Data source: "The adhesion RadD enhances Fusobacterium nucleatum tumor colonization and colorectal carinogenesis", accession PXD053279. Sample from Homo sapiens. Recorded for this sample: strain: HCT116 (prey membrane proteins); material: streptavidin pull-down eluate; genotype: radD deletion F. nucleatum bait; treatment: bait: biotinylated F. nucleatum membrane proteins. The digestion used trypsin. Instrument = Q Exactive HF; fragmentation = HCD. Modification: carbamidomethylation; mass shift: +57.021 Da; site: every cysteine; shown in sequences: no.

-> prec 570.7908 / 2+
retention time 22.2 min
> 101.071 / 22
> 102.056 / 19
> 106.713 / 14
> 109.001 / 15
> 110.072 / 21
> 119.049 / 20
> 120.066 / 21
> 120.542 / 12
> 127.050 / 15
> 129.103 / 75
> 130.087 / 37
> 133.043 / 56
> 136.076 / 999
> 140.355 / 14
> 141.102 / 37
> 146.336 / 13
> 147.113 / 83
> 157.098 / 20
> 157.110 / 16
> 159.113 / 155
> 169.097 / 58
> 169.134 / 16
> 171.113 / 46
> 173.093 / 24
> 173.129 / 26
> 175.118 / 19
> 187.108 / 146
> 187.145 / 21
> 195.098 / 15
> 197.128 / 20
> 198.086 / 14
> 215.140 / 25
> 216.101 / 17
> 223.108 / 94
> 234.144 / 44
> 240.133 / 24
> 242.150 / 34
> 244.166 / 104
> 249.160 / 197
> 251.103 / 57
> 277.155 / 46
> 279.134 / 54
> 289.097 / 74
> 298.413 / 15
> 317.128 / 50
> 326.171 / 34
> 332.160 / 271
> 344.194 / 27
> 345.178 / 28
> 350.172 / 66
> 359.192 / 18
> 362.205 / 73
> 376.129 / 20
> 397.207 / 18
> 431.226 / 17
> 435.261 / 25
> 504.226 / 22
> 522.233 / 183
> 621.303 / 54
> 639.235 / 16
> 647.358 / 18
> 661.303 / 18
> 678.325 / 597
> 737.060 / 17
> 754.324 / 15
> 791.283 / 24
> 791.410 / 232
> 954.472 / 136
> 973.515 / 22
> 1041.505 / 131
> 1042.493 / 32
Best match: VSYIGVCQSK (99%)
Modifications: only the fixed ones | Cleavages seen: 9 of 9 | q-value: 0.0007 | Protein match: OCIA domain-containing protein 2 (OCIAD2, Q56VL3) | Residues: 100-109 | Taxon: Homo sapiens | Neutral mass: 1139.567 Da | Order not fixed by the main ion series: none
Explained peaks: 101.071 [Imm-Q], 129.103 [y1-H2O+], 130.087 [y1-NH3+], 133.043 [Imm-C(cam)], 136.076 [Imm-Y], 147.113 [y1+], 157.098 [int(GV)], 159.113 [a2+], 169.097 [b2-H2O+], 171.113 [int(IG)], 187.108 [b2+], 223.108 [int(SY-CO)], 234.144 [y2+], 249.160 [int(YI-CO)], 251.103 [int(SY)], 277.155 [int(YI)], 289.097 [int(CQ)], 317.128 [int(GVC)], 332.160 [b3-H2O+], 344.194 [y3-H2O+], 345.178 [y3-NH3+], 350.172 [b3+], 362.205 [y3+], 376.129 [int(CQS)], 504.226 [y4-H2O+], 522.233 [y4+], 621.303 [y5+], 661.303 [y6-NH3+], 678.325 [y6+], 791.410 [y7+], 954.472 [y8+], 1041.505 [y9+]